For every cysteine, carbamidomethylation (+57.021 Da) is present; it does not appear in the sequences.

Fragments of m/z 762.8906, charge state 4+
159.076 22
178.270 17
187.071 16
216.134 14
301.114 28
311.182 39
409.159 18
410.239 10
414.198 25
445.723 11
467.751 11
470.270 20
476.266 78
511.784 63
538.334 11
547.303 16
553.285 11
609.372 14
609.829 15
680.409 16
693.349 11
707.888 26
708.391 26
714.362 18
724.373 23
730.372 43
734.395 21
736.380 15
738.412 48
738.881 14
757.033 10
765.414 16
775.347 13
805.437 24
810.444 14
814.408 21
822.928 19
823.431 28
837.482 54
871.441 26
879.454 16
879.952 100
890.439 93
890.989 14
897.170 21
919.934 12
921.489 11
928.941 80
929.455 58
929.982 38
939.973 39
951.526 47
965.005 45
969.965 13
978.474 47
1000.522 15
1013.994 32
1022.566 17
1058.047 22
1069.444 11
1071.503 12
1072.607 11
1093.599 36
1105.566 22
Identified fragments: 734.395 is y6, 805.437 is y7 +A, 1071.503 is y9 +S(ph)V, 693.349 is y12^2 +SKV, 814.408 is y14^2 +NQ, 928.941 is y16^2 +ND, 978.474 is y17^2 +V, 1013.994 is y18^2 +A, 187.071 is b2 +DA, 301.114 is b3 +N, 414.198 is b4 +I, 738.412 is b7 +KPV, 837.482 is b8 +V, 951.526 is b9 +N, 476.266 is b9^2, 1022.566 is b10 +A, 511.784 is b10^2, 1093.599 is b11 +A, 547.303 is b11^2, 1072.607 is y10-H3PO4, 708.391 is y13-H3PO4^2, 765.414 is y14-H3PO4^2, 822.928 is y15-H3PO4^2, 879.952 is y16-H3PO4^2, 919.934 is y16-H2O^2, 969.965 is y17-NH3^2, 965.005 is y18-H3PO4^2, 1000.522 is y19-H3PO4^2, 410.239 is b8-H2O^2, 467.751 is b9-NH3^2, 159.076 is a2, 216.134 is int. SK, 823.431 is y15-H3PO4^2 M+1, 929.455 is y16^2 M+1
Likeliest peptide: DANIKPVVNAAVNDNQSKVS(ph)VATEQTKK
ID confidence: more likely than not
Also possible: DANIKPVVNAAVNDNQS(ph)KVSVATEQTKK [less likely]

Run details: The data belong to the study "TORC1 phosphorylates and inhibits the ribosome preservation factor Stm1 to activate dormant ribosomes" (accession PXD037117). The study covers Saccharomyces cerevisiae and Homo sapiens. Sample conditions: extract: phosphopeptides (Fe(III)-IMAC enrichment). The instrument was Orbitrap Fusion Lumos.